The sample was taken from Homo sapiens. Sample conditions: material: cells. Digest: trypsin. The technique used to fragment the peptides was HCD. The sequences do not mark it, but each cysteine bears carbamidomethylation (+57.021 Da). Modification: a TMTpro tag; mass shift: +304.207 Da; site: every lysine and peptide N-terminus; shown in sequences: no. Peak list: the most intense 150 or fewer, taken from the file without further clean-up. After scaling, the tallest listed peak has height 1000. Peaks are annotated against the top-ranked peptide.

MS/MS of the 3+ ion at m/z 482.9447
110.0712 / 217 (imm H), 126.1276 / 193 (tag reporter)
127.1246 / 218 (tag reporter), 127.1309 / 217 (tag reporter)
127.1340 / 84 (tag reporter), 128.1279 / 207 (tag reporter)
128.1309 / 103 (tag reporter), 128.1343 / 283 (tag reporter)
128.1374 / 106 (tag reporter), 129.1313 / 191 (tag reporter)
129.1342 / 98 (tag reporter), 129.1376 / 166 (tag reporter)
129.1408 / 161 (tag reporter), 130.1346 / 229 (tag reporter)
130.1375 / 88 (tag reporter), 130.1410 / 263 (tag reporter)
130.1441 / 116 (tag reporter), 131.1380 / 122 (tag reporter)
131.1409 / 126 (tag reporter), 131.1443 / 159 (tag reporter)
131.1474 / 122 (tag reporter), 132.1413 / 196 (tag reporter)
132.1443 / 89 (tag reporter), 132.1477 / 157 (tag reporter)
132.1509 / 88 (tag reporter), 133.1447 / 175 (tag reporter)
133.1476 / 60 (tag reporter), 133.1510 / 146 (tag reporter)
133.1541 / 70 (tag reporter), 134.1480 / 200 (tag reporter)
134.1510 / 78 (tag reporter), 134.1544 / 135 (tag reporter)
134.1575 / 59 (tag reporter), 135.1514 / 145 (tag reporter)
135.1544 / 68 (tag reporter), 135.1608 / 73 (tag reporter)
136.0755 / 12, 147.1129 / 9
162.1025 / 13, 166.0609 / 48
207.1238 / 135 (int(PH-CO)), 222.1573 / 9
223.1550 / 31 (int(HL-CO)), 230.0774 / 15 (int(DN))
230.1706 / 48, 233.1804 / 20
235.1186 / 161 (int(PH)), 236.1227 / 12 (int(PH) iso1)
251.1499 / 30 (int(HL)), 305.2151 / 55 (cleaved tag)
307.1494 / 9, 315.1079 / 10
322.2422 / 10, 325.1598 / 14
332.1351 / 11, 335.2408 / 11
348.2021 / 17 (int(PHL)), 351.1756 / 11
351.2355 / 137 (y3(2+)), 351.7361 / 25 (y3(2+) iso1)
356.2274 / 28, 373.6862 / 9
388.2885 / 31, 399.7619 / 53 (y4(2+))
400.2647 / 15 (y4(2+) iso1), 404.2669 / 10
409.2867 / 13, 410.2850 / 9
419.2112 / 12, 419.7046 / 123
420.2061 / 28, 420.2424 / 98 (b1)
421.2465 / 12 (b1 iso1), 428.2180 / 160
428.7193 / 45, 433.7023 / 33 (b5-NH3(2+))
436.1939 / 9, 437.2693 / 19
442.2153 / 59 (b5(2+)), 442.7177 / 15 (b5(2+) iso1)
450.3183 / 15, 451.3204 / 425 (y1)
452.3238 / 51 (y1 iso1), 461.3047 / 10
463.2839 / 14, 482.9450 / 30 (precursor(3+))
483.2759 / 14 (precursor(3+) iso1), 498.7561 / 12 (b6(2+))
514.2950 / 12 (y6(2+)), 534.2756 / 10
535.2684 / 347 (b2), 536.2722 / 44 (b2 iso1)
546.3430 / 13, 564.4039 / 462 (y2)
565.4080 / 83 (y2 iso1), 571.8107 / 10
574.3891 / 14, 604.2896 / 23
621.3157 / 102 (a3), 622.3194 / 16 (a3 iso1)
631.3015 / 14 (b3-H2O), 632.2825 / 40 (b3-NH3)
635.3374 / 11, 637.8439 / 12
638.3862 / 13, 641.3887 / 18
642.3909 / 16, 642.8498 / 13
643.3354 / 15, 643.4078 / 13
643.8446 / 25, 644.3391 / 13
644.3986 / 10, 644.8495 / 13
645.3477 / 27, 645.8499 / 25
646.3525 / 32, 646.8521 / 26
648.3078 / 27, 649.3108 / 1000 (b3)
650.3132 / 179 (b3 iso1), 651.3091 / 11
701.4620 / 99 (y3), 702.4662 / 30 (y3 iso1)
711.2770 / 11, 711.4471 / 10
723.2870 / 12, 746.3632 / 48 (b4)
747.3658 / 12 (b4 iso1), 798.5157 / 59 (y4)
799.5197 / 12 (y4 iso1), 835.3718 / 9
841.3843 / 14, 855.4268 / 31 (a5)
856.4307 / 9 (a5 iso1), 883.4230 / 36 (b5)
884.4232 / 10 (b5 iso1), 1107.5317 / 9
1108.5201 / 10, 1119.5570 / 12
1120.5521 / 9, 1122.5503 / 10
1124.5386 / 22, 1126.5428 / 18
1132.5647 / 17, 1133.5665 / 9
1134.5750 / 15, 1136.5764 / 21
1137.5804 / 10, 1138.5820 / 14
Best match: DDNPHLK
Estimated confidence: 99%
Chemical formula: C51[13C]14H105N13[15N]4O19
Calculated mass: 1445.8124 Da
Error: -0.1 ppm
Bond coverage: 6 of 6
Protein: GrpE protein homolog 1, mitochondrial (GRPEL1, Q9HAV7)